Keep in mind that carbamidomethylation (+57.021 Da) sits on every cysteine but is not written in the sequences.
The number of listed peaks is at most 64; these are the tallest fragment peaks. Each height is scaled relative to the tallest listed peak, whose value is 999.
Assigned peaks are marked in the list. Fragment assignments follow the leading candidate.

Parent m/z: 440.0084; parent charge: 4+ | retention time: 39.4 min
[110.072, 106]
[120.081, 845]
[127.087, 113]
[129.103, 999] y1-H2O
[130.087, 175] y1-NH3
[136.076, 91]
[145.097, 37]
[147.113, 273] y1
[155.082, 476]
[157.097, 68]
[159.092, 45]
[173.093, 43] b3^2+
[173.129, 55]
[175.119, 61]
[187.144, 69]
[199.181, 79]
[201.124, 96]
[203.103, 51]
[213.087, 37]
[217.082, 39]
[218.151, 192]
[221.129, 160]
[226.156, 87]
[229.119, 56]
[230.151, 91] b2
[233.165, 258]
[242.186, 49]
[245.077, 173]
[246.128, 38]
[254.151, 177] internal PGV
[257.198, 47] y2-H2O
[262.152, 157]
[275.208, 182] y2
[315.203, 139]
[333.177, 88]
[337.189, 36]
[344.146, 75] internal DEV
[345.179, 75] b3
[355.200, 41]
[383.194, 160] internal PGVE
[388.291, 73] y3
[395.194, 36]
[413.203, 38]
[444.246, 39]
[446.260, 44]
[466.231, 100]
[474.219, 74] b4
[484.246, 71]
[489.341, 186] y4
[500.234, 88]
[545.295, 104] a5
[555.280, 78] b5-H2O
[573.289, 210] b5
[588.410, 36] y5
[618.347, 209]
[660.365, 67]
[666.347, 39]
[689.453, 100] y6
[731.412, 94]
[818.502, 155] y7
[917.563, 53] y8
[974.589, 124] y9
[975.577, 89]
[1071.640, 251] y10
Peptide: TKDEVLPGVETVTLKK, probability 99%
Molecular formula: C78H137N19O26; Monoisotopic mass: 1755.9982 Da; Mass error: +3.6 ppm; Bond coverage: 14 of 15; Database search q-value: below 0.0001; Protein match: LapA family protein (TPHV1_320015, A0A0B7GXU3); Position in protein: 67-82

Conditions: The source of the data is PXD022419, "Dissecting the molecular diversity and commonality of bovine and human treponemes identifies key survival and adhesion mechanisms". Experimental condition: material: cell pellet. Digestion of the proteins employed trypsin. The mass spectrometer was Q Exactive.